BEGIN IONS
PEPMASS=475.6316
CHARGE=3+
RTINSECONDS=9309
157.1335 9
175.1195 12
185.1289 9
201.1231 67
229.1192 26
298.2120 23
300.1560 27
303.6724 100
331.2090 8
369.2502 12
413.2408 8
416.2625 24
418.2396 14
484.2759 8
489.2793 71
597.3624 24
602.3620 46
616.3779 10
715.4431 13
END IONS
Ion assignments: y1 175.1195, y3 331.2090, y4 418.2396, y5 489.2793, y6 602.3620, y7 715.4431, b2 229.1192, b3 300.1560, b4 413.2408, b6 597.3624, a2 201.1231, int. LA-CO 157.1335, int. LA 185.1289, int. LAI 298.2120, int. AIIA 369.2502
Top candidate: DLAIIALLLASGVR
Confidence in the match: 99%
PTMs: none; Formula: C65H117N17O18; Calculated mass: 1423.8762 Da; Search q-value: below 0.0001; From protein: Tyrosine recombinase XerS (xerS, O69155); Protein positions: 197-210; Stretches of unproven order: D1-L2, I5-A6, G12-V13

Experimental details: Sample from Streptococcus mutans serotype C. The sample: material: cytoplasmic membrane; medium: Terleckyj defined medium; genotype: wild type. The peptides result from digestion with trypsin. MS/MS acquired on Q Exactive HF.